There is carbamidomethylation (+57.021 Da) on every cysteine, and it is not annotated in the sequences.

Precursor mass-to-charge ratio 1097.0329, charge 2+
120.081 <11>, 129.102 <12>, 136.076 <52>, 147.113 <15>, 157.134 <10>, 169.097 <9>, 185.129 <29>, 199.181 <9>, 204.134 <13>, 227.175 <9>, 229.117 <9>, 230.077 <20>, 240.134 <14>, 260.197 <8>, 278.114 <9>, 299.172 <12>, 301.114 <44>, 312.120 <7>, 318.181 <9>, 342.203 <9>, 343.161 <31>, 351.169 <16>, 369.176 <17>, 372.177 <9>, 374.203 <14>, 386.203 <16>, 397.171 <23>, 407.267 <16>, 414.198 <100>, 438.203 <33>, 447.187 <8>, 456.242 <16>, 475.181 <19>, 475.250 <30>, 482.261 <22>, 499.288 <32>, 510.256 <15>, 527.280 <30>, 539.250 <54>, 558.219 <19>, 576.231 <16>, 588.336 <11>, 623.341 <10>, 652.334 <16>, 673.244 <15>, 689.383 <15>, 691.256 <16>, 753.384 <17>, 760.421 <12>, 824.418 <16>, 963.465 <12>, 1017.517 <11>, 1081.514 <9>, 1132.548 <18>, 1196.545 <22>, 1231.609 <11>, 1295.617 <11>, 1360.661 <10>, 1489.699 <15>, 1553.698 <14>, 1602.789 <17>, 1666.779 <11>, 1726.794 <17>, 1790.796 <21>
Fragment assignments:
- y1-H2O, 129.102
- y1, 147.113
- a2, 157.134
- b2, 185.129
- int(II-CO), 199.181
- y2, 204.134
- int(II), 227.175
- int(DI), 229.117
- int(ND), 230.077
- b3, 299.172
- int(AND), 301.114
- int(DII), 342.203
- int(NDI), 343.161
- y3, 351.169
- int(IEE), 372.177
- y4-CH4SO, 374.203
- a4, 386.203
- b4-NH3, 397.171
- b4, 414.198
- y4, 438.203
- int(NDII), 456.242
- y5-CH4SO, 475.250
- a5, 499.288
- b5-NH3, 510.256
- b5, 527.280
- y5, 539.250
- y6-CH4SO, 588.336
- b6-NH3, 623.341
- y6, 652.334
- y7-CH4SO, 689.383
- y7, 753.384
- y8-CH4SO, 760.421
- y8, 824.418
- y10-CH4SO, 1017.517
- y10, 1081.514
- y11-CH4SO, 1132.548
- y11, 1196.545
- y12-CH4SO, 1231.609
- y12, 1295.617
- y13-CH4SO, 1360.661
- y14-CH4SO, 1489.699
- y14, 1553.698
- y15-CH4SO, 1602.789
- y15, 1666.779
Peptide call: IANDIIEEVDEQATITSM(ox)GK (0.99)
PTMs: oxidation on M18
Chemical formula: C91H153N23O37S
Precursor mass error: -0.3 ppm
Bonds covered: 16 of 19
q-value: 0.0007
Observed mass: 2192.051 Da

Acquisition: The study covers Spodoptera frugiperda and Trichoplusia ni. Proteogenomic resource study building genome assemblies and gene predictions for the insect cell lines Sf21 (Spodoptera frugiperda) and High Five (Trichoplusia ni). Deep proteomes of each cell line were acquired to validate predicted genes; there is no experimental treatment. Conditions of this sample: strain: Sf21; material: cells; extract: tryptic peptides, high pH reversed-phase prefractionated; method: MaxQuant Andromeda peak list, HCD FTMS. Cleavage enzyme: trypsin. Where isotope peaks gave a fragment's charge, it was converted to its singly charged m/z.